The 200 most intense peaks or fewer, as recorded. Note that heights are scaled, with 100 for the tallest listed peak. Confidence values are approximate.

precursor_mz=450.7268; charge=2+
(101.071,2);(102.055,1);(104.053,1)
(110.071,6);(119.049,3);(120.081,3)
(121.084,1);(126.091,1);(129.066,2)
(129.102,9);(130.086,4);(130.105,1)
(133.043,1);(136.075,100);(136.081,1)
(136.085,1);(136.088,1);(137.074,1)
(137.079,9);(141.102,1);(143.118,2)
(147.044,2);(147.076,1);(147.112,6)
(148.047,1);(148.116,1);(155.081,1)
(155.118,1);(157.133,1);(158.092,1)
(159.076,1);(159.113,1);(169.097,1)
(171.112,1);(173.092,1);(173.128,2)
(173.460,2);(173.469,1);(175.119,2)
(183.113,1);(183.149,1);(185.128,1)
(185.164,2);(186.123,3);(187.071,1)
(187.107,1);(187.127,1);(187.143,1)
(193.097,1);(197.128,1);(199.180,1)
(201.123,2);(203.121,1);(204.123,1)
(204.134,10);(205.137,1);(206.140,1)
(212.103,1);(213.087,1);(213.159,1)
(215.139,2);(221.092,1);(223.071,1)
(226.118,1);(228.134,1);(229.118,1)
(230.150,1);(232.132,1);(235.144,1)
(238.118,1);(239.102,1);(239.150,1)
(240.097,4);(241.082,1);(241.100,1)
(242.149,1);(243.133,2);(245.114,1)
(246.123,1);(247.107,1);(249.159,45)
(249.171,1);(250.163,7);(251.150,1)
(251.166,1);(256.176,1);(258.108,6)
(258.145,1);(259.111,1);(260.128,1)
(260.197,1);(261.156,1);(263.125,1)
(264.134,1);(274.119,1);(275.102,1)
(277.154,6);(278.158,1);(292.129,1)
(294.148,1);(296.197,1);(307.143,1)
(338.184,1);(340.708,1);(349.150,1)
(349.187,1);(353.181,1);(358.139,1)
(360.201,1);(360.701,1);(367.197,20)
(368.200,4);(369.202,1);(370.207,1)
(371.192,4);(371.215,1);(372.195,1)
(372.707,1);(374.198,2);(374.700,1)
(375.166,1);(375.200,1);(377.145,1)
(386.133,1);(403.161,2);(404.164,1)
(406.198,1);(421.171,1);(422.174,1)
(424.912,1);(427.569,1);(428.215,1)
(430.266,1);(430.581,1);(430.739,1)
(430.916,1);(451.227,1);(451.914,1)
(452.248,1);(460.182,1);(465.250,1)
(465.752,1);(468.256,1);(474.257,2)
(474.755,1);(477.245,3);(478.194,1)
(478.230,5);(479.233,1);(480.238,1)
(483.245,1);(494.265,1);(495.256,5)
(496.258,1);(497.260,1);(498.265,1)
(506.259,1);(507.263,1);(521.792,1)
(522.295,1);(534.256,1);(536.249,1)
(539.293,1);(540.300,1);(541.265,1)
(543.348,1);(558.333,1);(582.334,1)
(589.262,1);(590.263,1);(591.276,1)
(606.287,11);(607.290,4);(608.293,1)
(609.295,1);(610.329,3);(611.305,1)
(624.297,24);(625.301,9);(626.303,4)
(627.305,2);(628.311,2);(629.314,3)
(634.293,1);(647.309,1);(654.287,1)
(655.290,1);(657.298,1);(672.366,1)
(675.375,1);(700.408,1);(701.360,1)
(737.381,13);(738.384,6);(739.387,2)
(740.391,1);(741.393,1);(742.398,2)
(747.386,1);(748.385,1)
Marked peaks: 101.071 = Q immonium, 102.055 = E immonium, 129.102 = y1-18, 130.086 = y1-17, 130.105 = y1-18+i, 136.075 = Y immonium, 147.112 = y1, 148.116 = y1+i, 186.123 = y2-18, 187.107 = y2-17, 187.127 = y2-18+i, 193.097 = int YG-28, 204.134 = y2, 205.137 = y2+i, 206.140 = y2+2i, 215.139 = int IE-28, 221.092 = int YG, 240.097 = int EQ-18, 241.100 = int EQ-18+i, 243.133 = int IE, 249.159 = a2, 250.163 = a2+i, 251.166 = a2+2i, 258.108 = int EQ, 259.111 = int EQ+i, 264.134 = int QY-28, 277.154 = b2, 278.158 = b2+i, 292.129 = int QY, 349.150 = int QYG, 349.187 = y3-18, 353.181 = int IEQ-18, 367.197 = y3, 368.200 = y3+i, 369.202 = y3+2i, 370.207 = y3+3i, 371.192 = int IEQ, 372.195 = int IEQ+i, 403.161 = int EQY-18, 404.164 = int EQY-18+i, 406.198 = b3, 421.171 = int EQY, 422.174 = int EQY+i, 477.245 = y4-18, 478.194 = int EQYG, 478.230 = y4-17, 479.233 = y4-17+i, 480.238 = y4-17+2i, 495.256 = y4, 496.258 = y4+i, 497.260 = y4+2i, 506.259 = a4, 507.263 = a4+i, 534.256 = b4, 606.287 = y5-18, 607.290 = y5-18+i, 608.293 = y5-18+2i, 609.295 = y5-18+3i, 624.297 = y5, 625.301 = y5+i, 626.303 = y5+2i, 627.305 = y5+3i, 737.381 = y6, 738.384 = y6+i, 739.387 = y6+2i, 740.391 = y6+3i
Candidates:
1) YIEQYGK - high
Calculated mass: 899.4389 Da
Explained intensity: 75%
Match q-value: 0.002
Observed mass: 899.439 Da
Termini: one end was not made by the enzyme

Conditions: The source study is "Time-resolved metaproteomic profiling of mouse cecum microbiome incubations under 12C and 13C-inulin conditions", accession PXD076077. Digested with trypsin. Fragmentation: HCD; instrument: Orbitrap Fusion.